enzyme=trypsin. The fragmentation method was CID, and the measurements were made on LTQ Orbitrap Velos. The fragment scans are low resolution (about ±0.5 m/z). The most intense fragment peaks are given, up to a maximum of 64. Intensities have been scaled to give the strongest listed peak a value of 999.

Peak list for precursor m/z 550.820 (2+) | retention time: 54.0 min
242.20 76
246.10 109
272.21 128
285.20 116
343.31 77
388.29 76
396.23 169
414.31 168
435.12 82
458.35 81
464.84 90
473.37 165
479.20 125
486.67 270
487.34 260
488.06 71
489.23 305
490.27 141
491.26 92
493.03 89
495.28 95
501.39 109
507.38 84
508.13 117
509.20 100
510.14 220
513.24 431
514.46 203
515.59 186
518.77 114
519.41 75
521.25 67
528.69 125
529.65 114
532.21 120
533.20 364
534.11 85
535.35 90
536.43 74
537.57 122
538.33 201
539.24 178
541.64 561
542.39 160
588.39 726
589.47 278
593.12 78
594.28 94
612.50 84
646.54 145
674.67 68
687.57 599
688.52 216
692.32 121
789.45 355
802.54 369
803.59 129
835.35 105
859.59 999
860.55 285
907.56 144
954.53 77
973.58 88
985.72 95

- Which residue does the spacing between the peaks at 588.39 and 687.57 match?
  Observed difference: 99.18. Matching residue: valine (V). Residue mass: 99.07.

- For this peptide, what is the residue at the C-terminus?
  Lysine (K).

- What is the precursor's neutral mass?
  1099.625 Da = 2 × (m/z − 1.00728).

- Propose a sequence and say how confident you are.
  AGLGDVVTAAVK [99%]

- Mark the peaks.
  242.20 (b3), 246.10 (y2), 388.29 (y4), 396.23 (b5-H2O), 414.31 (b5), 489.23 (y5), 495.28 (b6-H2O), 513.24 (b6), 541.64 (p-H2O++), 588.39 (y6), 589.47 (y6 M+1), 612.50 (b7), 687.57 (y7), 688.52 (y7 M+1), 802.54 (y8), 803.59 (y8 M+1), 859.59 (y9), 860.55 (y9 M+1)

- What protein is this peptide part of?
  Large ribosomal subunit protein uL14 (rplN, A0A7W7ZA48, Granulicella aggregans), residues 34 to 45; it is shared, with other genes numbering 1.

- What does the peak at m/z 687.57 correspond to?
  You are looking at y7 at m/z 687.57, which corresponds to the last 7 residues (VVTAAVK), charge 1+.